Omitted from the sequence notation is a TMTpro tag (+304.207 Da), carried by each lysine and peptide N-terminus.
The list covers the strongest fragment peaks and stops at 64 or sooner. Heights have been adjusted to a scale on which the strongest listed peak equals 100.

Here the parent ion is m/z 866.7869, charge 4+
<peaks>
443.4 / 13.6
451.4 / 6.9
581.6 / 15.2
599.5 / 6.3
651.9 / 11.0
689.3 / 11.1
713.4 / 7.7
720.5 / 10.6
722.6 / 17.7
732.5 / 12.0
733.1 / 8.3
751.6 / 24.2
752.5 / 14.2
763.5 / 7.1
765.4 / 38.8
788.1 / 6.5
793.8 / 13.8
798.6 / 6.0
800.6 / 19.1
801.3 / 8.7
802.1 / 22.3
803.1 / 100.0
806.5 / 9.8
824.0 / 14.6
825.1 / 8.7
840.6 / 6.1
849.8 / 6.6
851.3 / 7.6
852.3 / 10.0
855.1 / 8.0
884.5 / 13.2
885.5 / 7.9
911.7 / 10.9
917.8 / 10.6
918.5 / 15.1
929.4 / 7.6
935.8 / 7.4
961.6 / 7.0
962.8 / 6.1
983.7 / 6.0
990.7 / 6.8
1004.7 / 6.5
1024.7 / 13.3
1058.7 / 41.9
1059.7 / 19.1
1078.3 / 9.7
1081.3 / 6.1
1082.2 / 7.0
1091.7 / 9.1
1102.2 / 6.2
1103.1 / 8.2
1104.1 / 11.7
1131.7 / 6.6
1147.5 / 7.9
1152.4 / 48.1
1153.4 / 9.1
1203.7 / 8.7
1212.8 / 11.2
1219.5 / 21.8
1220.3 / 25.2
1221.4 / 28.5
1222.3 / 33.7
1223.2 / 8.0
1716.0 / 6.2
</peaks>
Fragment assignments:
  763.5 y7
  961.6 y9 +VV
  1058.7 y10 +P
  1104.1 y17++
  1152.4 y18++ +P
  798.6 b5
  911.7 b6 +L
  1024.7 b7 +L
  581.6 b8++ +H
  722.6 b14+++
  1147.5 b15++ +Q
  765.4 b15+++
  1203.7 b16++ +L
  803.1 b16+++
  1059.7 y10 isotope
Leading candidate: LPLGLLLHPFKDLVQLPVVTSSTIVR - very strong
Mods: only the fixed ones
Chemical formula: C151[13C]14H277N35[15N]4O40
Monoisotopic mass: 3463.1191 Da
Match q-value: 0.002
Taxon: Homo sapiens
Observed mass: 3463.118 Da
Residues the ladder does not order: L1-L5, F10-V14, T20-R26

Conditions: The sample analysed here came from Homo sapiens. The sample: strain: HEK293T; material: cultured cells; extract: AHA-labelled newly synthesized proteins, streptavidin enrichment. Digestion enzyme: trypsin. The peptide ions were fragmented by CID; the mass spectrometer was Orbitrap Fusion Lumos. Expect fragment mass errors of up to 0.5 m/z.